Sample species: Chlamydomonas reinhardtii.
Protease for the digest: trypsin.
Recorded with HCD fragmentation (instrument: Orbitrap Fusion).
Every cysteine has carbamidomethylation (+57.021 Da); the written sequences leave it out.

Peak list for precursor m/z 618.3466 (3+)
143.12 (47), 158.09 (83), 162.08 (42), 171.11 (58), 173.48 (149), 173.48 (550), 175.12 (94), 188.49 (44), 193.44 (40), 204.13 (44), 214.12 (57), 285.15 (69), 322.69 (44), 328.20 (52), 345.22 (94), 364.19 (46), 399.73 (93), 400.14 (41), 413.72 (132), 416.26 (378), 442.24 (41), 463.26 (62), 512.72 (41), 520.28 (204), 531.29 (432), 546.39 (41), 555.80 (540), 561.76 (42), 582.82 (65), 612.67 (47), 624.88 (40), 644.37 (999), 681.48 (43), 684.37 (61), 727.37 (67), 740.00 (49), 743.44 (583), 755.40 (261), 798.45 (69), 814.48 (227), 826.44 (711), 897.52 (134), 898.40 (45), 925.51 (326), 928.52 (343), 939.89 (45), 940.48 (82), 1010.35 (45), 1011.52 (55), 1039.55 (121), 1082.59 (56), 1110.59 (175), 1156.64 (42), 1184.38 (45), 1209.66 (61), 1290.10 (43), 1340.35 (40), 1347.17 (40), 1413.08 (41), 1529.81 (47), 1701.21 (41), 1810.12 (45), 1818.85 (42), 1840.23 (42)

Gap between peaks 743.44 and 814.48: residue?
A residue mass of 71.04, that of alanine (A), matches the observed gap of 71.04.

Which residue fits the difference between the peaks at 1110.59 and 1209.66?
Delta = 99.07; match: valine (V) (residue mass 99.07).

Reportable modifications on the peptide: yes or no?
The answer is no.

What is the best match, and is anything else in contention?
VADRLEAAVNAVLDAGLR (prob. 0.99)

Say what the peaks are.
644.37 = y6, 826.44 = b8, 743.44 = y7, 555.80 = b11^2, 531.29 = y5, 416.26 = y4, 928.52 = y9, 925.51 = b9, 755.40 = b7, 814.48 = y8, 520.28 = b10^2, 1110.59 = b11, 897.52 = a9, 413.72 = b8^2, 1039.55 = b10, 175.12 = y1, 345.22 = y3, 158.09 = y1-NH3, 285.15 = internal AVN, 798.45 = a8, 463.26 = b9^2, 1209.66 = b12, 684.37 = b6, 171.11 = b2, 214.12 = internal VN, 1082.59 = a11, 328.20 = y3-NH3, 612.67 = p-NH3^3, 143.12 = a2, 322.69 = y6^2, 442.24 = b4

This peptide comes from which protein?
3-isopropylmalate dehydrogenase (CHLRE_07g325400v5, A8I7N8), residues 355 to 372.

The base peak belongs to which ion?
The signal at m/z 644.37 is annotated y6: the last 6 residues (LDAGLR), charge 1+.

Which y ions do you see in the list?
y1, y3, y4, y5, y6, y7, y8 and y9.

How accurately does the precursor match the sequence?
+0.7 ppm, based on a calculated m/z of 618.3462.